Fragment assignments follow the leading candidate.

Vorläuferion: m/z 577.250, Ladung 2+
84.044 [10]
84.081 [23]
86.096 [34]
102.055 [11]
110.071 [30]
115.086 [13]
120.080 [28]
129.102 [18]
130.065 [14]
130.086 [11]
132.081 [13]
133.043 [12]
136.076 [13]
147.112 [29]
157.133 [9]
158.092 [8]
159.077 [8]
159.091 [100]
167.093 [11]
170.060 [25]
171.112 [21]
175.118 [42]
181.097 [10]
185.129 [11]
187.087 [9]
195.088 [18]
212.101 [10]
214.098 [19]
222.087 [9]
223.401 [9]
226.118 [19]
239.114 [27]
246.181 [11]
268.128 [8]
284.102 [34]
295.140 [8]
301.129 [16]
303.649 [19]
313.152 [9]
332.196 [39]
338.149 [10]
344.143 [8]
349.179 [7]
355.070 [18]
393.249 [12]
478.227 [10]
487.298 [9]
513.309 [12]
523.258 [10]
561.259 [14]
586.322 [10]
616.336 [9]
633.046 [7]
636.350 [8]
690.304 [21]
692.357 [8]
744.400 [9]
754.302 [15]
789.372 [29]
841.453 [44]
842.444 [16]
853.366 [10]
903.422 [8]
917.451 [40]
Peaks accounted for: y1 = 175.118, y3 = 349.179, y4 = 478.227, y6 = 754.302, y7 = 853.366, b2 = 301.129, y1-NH3 = 158.092, y5-CH4SO = 561.259, y6-CH4SO = 690.304, y7-CH4SO = 789.372, b2-NH3 = 284.102, imm. E-H2O = 84.044, imm. E = 102.055, imm. W = 159.091
Peptide matches:
  WNVEM(ox)ESSR (0.99)
Mods: oxidation on M5
Share of listed intensity explained: 30%
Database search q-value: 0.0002
Protein match: Protein IWS1 homolog (IWS1, Q96ST2)
Protein positions: 768-776
Measured neutral mass: 1152.485 Da
Stretches of unproven order: W1-N2, E4-M5

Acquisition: The study covers Caenorhabditis elegans and Homo sapiens. Protease used: trypsin. Mass spectrometer: Q Exactive HF. Fragmentation method: HCD.